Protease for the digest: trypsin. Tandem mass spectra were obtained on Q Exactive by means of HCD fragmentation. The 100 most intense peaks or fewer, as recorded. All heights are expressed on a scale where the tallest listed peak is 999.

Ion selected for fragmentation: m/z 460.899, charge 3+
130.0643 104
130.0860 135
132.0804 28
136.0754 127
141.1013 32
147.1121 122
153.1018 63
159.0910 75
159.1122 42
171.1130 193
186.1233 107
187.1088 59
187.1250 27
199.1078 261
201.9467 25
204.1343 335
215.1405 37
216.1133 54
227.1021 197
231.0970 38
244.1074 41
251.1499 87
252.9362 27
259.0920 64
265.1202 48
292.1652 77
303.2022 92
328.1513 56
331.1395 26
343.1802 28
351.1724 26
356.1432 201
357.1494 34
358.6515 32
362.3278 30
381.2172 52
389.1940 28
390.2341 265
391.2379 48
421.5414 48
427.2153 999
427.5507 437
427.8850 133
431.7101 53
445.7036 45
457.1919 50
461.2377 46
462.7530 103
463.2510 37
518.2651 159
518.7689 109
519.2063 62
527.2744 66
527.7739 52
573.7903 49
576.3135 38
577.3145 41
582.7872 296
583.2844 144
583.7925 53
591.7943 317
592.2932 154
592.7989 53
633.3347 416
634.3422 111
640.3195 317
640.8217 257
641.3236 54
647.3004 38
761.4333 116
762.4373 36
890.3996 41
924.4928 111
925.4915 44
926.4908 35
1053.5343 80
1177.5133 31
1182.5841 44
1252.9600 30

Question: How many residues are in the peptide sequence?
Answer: It contains 12 residues.

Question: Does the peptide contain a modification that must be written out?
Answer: None.

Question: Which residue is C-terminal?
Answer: That is lysine (K).

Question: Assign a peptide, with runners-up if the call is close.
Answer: TPEEYKGWSVGK, 99%

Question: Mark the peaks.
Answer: 130.09 y1-NH3; 136.08 Imm-Y; 147.11 y1; 159.09 Imm-W; 171.11 a2; 186.12 y2-H2O; 187.11 y2-NH3; 187.13 y2-H2O 13C; 199.11 b2; 204.13 y2; 216.11 internal-GW-CO; 227.10 internal-PE; 231.10 internal-EE-CO; 244.11 internal-GW; 259.09 internal-EE; 292.17 internal-YK; 303.20 y3; 328.15 b3; 331.14 internal-GWS; 356.14 internal-PEE; 357.15 internal-PEE 13C; 381.22 y7²⁺; 390.23 y4; 391.24 y4 13C; 427.22 y11³⁺; 427.55 y11³⁺ 13C; 427.89 y11³⁺ 13C2; 457.19 b4; 462.75 y8²⁺; 463.25 y8²⁺ 13C; 518.27 y9-H2O²⁺; 518.77 y9-H2O²⁺ 13C; 519.21 internal-PEEY; 527.27 y9²⁺; 527.77 y9²⁺ 13C; 576.31 y5; 582.79 y10-H2O²⁺; 583.28 y10-H2O²⁺ 13C; 591.79 y10²⁺; 592.29 y10²⁺ 13C; 592.80 y10²⁺ 13C2; 633.33 y6; 634.34 y6 13C; 640.32 y11²⁺; 640.82 y11²⁺ 13C; 641.32 y11²⁺ 13C2; 647.30 internal-PEEYK; 761.43 y7; 762.44 y7 13C; 924.49 y8; 925.49 y8 13C; 926.49 y8 13C2; 1053.53 y9; 1182.58 y10